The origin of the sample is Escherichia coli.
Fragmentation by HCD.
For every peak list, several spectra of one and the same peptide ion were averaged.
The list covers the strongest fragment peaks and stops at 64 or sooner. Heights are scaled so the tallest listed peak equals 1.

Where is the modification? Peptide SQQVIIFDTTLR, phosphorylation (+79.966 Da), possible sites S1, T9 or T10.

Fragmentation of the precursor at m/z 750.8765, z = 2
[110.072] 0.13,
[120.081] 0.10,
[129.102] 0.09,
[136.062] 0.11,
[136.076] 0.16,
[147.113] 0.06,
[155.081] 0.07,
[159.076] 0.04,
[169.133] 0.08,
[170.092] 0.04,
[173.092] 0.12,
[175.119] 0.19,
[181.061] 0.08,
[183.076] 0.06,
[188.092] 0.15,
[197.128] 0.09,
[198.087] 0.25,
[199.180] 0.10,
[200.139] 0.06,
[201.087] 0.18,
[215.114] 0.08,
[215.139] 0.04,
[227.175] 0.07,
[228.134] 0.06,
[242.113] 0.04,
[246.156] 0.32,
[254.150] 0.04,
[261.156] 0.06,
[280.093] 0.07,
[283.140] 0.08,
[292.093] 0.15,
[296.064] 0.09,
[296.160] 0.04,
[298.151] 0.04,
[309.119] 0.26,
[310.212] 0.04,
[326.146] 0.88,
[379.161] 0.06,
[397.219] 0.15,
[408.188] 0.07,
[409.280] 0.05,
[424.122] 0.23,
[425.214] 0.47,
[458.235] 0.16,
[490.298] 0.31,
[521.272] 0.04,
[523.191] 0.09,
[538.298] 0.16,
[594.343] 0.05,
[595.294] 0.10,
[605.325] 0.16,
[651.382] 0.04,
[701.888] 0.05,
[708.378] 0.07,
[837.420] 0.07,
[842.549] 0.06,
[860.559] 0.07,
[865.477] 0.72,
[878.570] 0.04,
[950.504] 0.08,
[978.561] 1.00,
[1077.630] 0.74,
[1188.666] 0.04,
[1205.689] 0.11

Ion(s) y7 at 865.477, y8 at 978.561 and y9 at 1077.630: match for S1, no match for T9. S1, not T10, is consistent with y7 at 865.477, y8 at 978.561 and y9 at 1077.630. The location is S1: S(ph)QQVIIFDTTLR.

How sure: very high
Assigned peaks: 120.081 is immonium F, 175.119 is y1, 197.128 is int TL-H2O, 198.087 is b2-H3PO4, 199.180 is int II-CO, 200.139 is int QV-CO, 215.139 is int TL, 227.175 is int II, 228.134 is int QV, 261.156 is int IF, 296.064 is b2, 326.146 is b3-H3PO4, 424.122 is b3, 425.214 is b4-H3PO4, 490.298 is y4, 523.191 is b4, 538.298 is b5-H3PO4, 594.343 is y10-H2O++, 605.325 is y5, 651.382 is b6-H3PO4, 701.888 is precursor-H3PO4++, 865.477 is y7, 978.561 is y8, 1077.630 is y9, 1188.666 is y10-NH3, 1205.689 is y10